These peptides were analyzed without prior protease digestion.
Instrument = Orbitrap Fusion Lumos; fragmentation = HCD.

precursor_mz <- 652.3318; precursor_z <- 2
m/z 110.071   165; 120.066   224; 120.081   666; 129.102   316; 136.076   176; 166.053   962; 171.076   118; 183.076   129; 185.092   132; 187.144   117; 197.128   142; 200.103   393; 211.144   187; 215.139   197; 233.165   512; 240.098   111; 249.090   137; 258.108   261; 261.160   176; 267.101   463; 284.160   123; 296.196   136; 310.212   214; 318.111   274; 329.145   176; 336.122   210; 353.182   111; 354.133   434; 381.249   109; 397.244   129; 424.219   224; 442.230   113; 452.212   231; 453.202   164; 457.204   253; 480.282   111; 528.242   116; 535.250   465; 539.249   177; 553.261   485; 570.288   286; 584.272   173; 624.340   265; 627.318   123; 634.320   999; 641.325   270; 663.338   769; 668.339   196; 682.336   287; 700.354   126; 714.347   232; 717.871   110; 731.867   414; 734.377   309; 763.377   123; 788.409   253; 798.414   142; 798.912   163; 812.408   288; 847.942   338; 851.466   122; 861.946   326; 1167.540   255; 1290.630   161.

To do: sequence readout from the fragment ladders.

The precursor m/z of 652.3318 at charge 2+ translates to a neutral mass of 1302.649 Da.

y series from the C-terminal end, starting value H2O + H+ (19.018):
y1 166.053: +147.035 = M(+15.99)
y2 267.101: +101.048 = T
y3 354.133: +87.032 = S
y4 453.202: +99.069 = V
y6 663.338: +210.136 = tentatively L/I + P, order unknown
y7 734.377: +71.039 = A
Subtracting the last y ion from MH+: 569.28 = a gap, not read here

Beginning at a proton (1.007), read the b ions from the N-terminus:
b2 200.103: +199.096 = tentatively A + Q, order unknown
b3 329.145: +129.042 = E
b4 457.204: +128.059 = Q
b5 570.288: +113.084 = L/I
b6 641.325: +71.037 = A
b8 851.466: +210.141 = tentatively L/I + P, order unknown

The steps fix <gap 199.096>EQLA<gap 210.141>VSTM(+15.99), where a mass stands for residues that they leave open. Leu and Ile weigh the same, so both are written L.

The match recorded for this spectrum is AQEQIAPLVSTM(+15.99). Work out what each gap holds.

AQ weighs 199.096, for the gap of 199.096.
PL weighs 210.137, for the gap of 210.141.
The whole peptide comes to 1302.649 Da, against 1302.649 measured.

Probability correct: 99%
Assignments: y1 (166.053), b2-NH3 (183.076), b2 (200.103), y2-H2O (249.090), y2 (267.101), int. PLV (310.212), b3 (329.145), y3-H2O (336.122), y3 (354.133), int. APLV (381.249), int. PLVS (397.244), int. EQIA (442.230), y4 (453.202), b4 (457.204), b5-NH3 (553.261), b5 (570.288), b6 (641.325), y6 (663.338), y7 (734.377), b8 (851.466)